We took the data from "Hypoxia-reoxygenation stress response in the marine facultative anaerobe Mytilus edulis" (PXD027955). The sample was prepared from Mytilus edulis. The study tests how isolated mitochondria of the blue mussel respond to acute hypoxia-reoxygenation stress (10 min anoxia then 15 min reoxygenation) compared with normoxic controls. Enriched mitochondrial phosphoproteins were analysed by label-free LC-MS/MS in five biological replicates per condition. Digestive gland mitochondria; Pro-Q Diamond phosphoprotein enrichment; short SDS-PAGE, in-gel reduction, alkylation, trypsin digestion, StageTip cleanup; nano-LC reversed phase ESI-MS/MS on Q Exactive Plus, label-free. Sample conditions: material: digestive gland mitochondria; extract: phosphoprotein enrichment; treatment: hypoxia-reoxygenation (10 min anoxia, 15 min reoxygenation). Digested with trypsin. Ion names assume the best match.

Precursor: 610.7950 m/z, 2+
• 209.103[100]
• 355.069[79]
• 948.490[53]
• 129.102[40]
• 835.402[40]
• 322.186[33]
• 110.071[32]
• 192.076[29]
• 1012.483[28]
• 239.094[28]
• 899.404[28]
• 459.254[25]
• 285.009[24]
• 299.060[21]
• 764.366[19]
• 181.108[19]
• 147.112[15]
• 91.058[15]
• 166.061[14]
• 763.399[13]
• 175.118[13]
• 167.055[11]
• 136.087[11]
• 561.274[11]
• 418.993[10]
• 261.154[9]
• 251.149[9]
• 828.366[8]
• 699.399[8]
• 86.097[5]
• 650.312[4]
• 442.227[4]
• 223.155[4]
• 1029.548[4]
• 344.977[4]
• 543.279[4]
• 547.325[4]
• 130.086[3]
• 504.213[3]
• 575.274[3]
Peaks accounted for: 86.097 (imm. L/I); 110.071 (imm. H); 175.118 (y1); 181.108 (a2); 209.103 (b2); 322.186 (b3); 543.279 (y9-CH4SO++); 575.274 (y9++); 764.366 (y6-CH4SO); 828.366 (y6); 835.402 (y7-CH4SO); 899.404 (y7); 948.490 (y8-CH4SO); 1012.483 (y8)
Candidate sequences: {"AHLASQYM[Oxidation]QR": 0.99}
Modifications: oxidation on M8; Chemical formula: C51H81N17O16S; Theoretical neutral mass: 1219.5768 Da; Precursor error: -1.1 ppm; Matched intensity: 49%; Residues whose order the peaks leave open: S5-Q9